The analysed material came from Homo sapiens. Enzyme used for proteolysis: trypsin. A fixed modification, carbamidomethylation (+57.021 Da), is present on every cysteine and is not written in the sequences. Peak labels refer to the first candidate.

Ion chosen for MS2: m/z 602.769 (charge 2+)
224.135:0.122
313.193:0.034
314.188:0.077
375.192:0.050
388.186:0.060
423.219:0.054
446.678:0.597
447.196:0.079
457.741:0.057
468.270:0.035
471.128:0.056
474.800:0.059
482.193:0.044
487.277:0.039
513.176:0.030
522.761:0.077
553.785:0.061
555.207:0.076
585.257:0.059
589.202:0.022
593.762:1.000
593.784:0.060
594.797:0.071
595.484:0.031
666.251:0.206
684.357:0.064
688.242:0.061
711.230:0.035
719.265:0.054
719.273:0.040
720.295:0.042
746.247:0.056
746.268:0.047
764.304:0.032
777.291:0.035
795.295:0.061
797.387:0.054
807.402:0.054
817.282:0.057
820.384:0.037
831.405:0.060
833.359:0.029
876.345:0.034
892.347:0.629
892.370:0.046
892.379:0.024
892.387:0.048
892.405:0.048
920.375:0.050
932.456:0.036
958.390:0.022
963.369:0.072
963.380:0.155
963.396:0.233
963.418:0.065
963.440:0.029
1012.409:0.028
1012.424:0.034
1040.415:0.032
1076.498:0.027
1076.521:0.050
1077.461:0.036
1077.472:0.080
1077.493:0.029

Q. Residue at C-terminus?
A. K, lysine.

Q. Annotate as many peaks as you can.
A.
| m/z | ion |
|---|---|
| 423.22 | y3 +FEK |
| 666.25 | y4 +Y[Phospho] |
| 795.30 | y5 +E |
| 892.35 | y6 +P |
| 446.68 | y6^2 |
| 963.38 | y7 +A |
| 482.19 | y7^2 |
| 777.29 | y5-H2O |
| 764.30 | b6-H2O |
| 1040.42 | b8-H2O |
| 553.79 | parent-H3PO4^2 |
| 593.76 | parent-H2O^2 |

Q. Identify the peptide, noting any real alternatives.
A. {"QIAPEY[Phospho]FEK": "99%"}

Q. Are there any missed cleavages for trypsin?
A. No site was missed.

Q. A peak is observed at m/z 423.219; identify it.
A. That peak, m/z 423.219, is y3: the last 3 residues (FEK), charge 1+.

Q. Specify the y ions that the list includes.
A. y3, y4, y5, y6 and y7.